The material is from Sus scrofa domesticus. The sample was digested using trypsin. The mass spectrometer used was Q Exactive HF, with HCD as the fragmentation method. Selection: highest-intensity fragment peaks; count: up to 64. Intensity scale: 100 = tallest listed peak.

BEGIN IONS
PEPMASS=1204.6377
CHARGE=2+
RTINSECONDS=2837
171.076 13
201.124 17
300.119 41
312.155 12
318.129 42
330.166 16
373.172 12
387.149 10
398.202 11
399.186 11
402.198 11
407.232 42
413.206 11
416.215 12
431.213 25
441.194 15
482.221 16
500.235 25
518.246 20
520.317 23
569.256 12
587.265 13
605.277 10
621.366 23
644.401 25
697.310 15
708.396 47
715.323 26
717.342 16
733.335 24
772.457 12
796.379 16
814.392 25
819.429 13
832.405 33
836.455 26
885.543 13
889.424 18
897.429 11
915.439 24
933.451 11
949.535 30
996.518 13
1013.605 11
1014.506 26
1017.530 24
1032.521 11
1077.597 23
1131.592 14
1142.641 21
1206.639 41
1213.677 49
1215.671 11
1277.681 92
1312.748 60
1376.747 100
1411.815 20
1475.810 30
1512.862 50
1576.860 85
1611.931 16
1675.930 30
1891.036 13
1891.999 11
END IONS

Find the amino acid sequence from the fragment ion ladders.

At charge 2+, a precursor m/z of 1204.6377 gives a neutral mass of 2407.261 Da.

y series (read from the C-terminus; start 19.018, water plus a proton):
y? 407.232: +388.214 = an open gap
y? 520.317: +113.085 = L/I
y? 621.366: +101.049 = T
y? 708.396: +87.030 = S
y? 836.455: +128.059 = Q
y? 949.535: +113.080 = L/I
y? 1077.597: +128.062 = Q
y? 1206.639: +129.042 = E
y? 1277.681: +71.042 = A
y? 1376.747: +99.066 = V
y? 1475.810: +99.063 = V
y? 1576.860: +101.050 = T
y? 1675.930: +99.070 = V
y? 1891.036: +215.106 = a gap that may be N + T, or Q + S (this step gives no order)
From the last y ion to the intact peptide (MH+): 517.23 = an open gap

Here is the b series, read from the N-terminus and starting from a proton (1.007):
b? 318.129: +317.122 = a gap that may be M + W (this step gives no order)
b? 431.213: +113.084 = L/I
b? 518.246: +87.033 = S
b? 605.277: +87.031 = S
b? 733.335: +128.058 = Q
b? 832.405: +99.070 = V
b? 933.451: +101.046 = T
b? 1032.521: +99.070 = V
b? 1131.592: +99.071 = V

That gives [317.122]LSSQVTVVAEQLQSTL[388.214]; these steps do not settle the rest. L stands for leucine or isoleucine, which have the same mass.

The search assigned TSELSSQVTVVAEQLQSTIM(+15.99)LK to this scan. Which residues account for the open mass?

The gap of 317.122 is TSE, calculated 317.122.
The gap of 388.214 is M(+15.99)LK, calculated 388.214.
Its calculated mass is 2407.252 Da, and the precursor gives 2407.261.

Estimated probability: 99%
Assigned peaks:
- 171.08: b2-H2O
- 201.12: LS internal
- 300.12: b3-H2O
- 312.16: SEL-H2O internal
- 318.13: b3
- 330.17: SEL internal
- 402.20: SSQV internal
- 407.23: y3
- 413.21: b4-H2O
- 416.22: LSSQ internal
- 431.21: b4
- 500.24: b5-H2O
- 518.25: b5
- 520.32: y4
- 587.27: b6-H2O
- 605.28: b6
- 621.37: y5
- 644.40: y6-CH4SO
- 708.40: y6
- 715.32: b7-H2O
- 733.34: b7
- 772.46: y7-CH4SO
- 814.39: b8-H2O
- 819.43: y7-NH3
- 832.41: b8
- 836.46: y7
- 885.54: y8-CH4SO
- 915.44: b9-H2O
- 933.45: b9
- 949.54: y8
- 1013.61: y9-CH4SO
- 1014.51: b10-H2O
- 1032.52: b10
- 1077.60: y9
- 1131.59: b11
- 1142.64: y10-CH4SO
- 1206.64: y10
- 1213.68: y11-CH4SO
- 1277.68: y11
- 1312.75: y12-CH4SO
- 1376.75: y12
- 1411.82: y13-CH4SO
- 1475.81: y13
- 1512.86: y14-CH4SO
- 1576.86: y14
- 1611.93: y15-CH4SO
- 1675.93: y15
- 1891.04: y17